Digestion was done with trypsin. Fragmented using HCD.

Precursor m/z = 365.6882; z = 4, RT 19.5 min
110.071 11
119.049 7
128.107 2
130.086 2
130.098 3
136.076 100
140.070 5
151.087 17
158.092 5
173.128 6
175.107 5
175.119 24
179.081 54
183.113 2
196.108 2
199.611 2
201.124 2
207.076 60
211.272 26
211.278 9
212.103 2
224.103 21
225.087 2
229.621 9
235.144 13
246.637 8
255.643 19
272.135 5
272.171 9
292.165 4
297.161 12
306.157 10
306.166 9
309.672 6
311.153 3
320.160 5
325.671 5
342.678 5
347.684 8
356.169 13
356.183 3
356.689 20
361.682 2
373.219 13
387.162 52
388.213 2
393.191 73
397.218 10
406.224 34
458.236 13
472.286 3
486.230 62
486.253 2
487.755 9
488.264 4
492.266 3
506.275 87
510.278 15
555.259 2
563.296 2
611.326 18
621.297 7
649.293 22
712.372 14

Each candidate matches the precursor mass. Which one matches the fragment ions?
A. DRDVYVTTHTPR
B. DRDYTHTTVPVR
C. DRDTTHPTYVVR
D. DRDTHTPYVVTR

Result: A, DRDVYVTTHTPR.

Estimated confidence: 0.99
What each peak is: 136.076 [imm(Y)], 486.230 [b4], 387.162 [b3], 406.224 [y7^2], 175.119 [y1], 649.293 [b5], 356.689 [y6^2], 255.643 [y4^2], 611.326 [y5], 510.278 [y4], 712.372 [y6], 458.236 [a4], 373.219 [y3], 297.161 [y5-H2O^2], 110.071 [imm(H)], 397.218 [y7-H2O^2], 306.166 [y5^2], 272.171 [y2], 487.755 [y8^2], 246.637 [y4-H2O^2], 347.684 [y6-H2O^2], 621.297 [a5], 173.128 [internal VT-CO], 158.092 [y1-NH3], 272.135 [b2], 492.266 [y4-H2O], 201.124 [internal VT], 183.113 [internal VT-H2O]